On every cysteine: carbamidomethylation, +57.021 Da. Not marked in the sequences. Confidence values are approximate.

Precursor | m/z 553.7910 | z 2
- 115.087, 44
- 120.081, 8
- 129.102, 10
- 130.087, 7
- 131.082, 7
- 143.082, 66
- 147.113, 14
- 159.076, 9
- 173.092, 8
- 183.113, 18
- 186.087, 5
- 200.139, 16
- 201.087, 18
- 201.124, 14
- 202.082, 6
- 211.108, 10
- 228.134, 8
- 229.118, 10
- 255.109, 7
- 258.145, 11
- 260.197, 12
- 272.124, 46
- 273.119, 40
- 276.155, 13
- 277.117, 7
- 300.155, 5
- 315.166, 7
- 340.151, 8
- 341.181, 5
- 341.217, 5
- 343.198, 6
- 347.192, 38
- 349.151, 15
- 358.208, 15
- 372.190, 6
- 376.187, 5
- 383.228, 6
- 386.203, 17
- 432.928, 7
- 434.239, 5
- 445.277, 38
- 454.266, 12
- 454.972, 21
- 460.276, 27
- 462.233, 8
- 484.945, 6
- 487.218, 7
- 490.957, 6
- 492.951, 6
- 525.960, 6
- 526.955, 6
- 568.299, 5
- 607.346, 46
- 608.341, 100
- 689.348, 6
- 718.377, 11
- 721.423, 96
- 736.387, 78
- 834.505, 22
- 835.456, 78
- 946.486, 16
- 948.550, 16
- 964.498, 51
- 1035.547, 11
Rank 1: AAEVEFLAEK
Estimated probability: 99%
Chemical formula: C50H79N11O17
Measured neutral mass: 1105.567 Da
Annotation: 115.087 = a2, 120.081 = F immonium, 129.102 = y1-H2O, 130.087 = y1-NH3, 143.082 = b2, 147.113 = y1, 173.092 = internal AE-CO, 201.087 = internal AE, 201.124 = internal EV-CO, 211.108 = internal EV-H2O, 229.118 = internal EV, 258.145 = y2-H2O, 272.124 = b3, 276.155 = y2, 277.117 = internal EF, 300.155 = internal AEV, 347.192 = y3, 376.187 = internal VEF, 460.276 = y4, 607.346 = y5, 718.377 = y6-H2O, 736.387 = y6, 835.456 = y7, 946.486 = y8-H2O, 964.498 = y8

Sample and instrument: This one is from Homo sapiens. Ion dissociation was performed by HCD.